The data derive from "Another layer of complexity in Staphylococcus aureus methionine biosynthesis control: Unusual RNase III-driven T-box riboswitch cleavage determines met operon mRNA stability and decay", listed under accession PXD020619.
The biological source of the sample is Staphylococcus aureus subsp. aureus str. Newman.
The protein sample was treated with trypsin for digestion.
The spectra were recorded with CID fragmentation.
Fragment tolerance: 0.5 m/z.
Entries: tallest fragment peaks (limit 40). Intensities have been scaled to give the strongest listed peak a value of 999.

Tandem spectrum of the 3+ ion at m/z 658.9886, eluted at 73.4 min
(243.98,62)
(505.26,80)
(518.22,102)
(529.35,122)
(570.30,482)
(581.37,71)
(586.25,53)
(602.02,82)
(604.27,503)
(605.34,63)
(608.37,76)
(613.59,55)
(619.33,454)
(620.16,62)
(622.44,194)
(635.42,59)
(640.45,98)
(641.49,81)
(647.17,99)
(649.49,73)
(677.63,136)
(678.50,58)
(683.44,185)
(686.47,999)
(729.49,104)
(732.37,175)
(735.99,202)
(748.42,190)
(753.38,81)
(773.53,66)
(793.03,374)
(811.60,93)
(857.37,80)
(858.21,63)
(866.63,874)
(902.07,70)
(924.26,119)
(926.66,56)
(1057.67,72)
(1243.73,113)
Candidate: [Carbamidomethyl]-ADFNVPLKDGEITNDNR
Estimated probability: 0.60
Next best: AD[Carbamidomethyl]FNVPLKDGEITNDNR 0.10
Neutral mass: 1973.944 Da
Fragment annotation under the best match:
b2	243.98
b4	505.26
y4	518.22
b9^2	529.35
y10^2	581.37
b5-H2O	586.25
b5	604.27
b5 13C	605.34
y5	619.33
y5 13C	620.16
b11^2	622.44
b6-H2O	683.44
y12^2	686.47
b13^2	729.49
y6	732.37
y13^2	735.99
y14^2	793.03
y15-H2O^2	857.37
y15^2	866.63
y16^2	924.26
b9	1057.67
b11	1243.73